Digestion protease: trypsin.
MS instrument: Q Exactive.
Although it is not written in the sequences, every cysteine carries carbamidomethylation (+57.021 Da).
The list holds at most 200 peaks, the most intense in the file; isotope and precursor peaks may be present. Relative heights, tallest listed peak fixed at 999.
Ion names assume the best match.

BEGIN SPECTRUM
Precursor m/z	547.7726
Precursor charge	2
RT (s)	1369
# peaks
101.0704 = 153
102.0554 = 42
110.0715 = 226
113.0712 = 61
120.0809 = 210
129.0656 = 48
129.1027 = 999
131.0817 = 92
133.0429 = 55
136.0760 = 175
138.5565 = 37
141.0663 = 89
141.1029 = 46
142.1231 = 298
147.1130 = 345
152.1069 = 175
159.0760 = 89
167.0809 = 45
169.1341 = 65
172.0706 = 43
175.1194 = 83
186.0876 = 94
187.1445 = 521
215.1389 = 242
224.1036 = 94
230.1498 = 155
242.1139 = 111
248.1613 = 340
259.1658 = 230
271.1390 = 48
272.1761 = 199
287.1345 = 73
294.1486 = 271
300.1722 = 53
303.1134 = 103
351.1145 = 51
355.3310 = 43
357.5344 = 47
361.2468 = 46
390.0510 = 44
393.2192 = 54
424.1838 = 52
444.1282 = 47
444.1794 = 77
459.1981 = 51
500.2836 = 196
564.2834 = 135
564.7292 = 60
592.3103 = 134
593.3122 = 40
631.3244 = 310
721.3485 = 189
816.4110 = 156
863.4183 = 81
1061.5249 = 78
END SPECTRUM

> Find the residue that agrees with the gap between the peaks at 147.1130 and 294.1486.
Here the gap is 147.0356, a match for methionine (M) with oxidation with its residue mass of 147.0354.

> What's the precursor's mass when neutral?
1093.531 Da, i.e. (m/z − 1.00728) × 2.

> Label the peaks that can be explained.
147.11 y1; 294.15 y2; 393.22 y3; 564.28 y5; 215.14 b2; 129.10 y1-H2O; 230.15 y2-CH4SO; 500.28 y5-CH4SO; 631.32 y6-CH4SO; 187.14 a2; 271.14 int. GNV; 287.13 int. TGQ; 303.11 int. MGN; 101.07 imm(Q)

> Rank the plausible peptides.
LTGQMGNVM[Oxidation]K
Confidence: 99%

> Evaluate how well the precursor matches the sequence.
The theoretical value, m/z 547.7703, yields a relative error of +4.2 ppm.

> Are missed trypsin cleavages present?
No site was missed.

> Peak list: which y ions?
y1, y2, y3 and y5.

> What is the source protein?
Lon protease (lon, A0A0B7GSF2, Treponema phagedenis), residues 685 to 694; the same sequence is also encoded elsewhere (other genes: 1).